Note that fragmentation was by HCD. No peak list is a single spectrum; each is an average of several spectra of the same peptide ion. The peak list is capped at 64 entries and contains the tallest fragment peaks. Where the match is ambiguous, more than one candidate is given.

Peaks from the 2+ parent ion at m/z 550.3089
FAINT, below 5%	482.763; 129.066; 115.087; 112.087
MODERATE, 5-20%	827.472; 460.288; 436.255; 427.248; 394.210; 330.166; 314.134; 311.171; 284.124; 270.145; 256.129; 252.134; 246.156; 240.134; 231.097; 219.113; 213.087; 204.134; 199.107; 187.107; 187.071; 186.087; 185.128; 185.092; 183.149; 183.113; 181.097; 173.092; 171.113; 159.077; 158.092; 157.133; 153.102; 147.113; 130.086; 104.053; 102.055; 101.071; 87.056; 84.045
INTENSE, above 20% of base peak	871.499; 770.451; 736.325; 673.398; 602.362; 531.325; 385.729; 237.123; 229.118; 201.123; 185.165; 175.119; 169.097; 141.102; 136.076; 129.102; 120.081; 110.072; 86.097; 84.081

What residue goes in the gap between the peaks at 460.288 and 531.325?
Gap of 71.037 observed, consistent with residue mass 71.037 for alanine (A).

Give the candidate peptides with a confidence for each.
#1 VETPAAATIAR 0.99

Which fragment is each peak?
770.45 is y8 | 229.12 is b2 | 86.10 is Imm-L/I | 201.12 is a2 | 385.73 is y8++ | 602.36 is y6 | 673.40 is y7 | 175.12 is y1 | 169.10 is int PA | 871.50 is y9 | 531.33 is y5 | 141.10 is int PA-CO | 84.05 is Imm-E-H2O | 102.06 is Imm-E | 213.09 is int ET-H2O | 427.25 is y9-H2O++ | 246.16 is y2 | 171.11 is int TP-CO | 460.29 is y4 | 240.13 is int PAA | 436.26 is y9++ | 199.11 is int TP | 330.17 is b3 | 157.13 is int IA-CO | 252.13 is int TPA-H2O | 181.10 is int TP-H2O | 231.10 is int ET | 158.09 is y1-NH3 | 173.09 is int AT | 270.15 is int TPA | 311.17 is int PAAA | 185.13 is int IA | 112.09 is Imm-R-NH3

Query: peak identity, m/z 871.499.
Identity of m/z 871.499: y9 - the last 9 residues (TPAAATIAR), charge 1+.

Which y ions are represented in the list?
y1, y2, y4, y5, y6, y7, y8 and y9.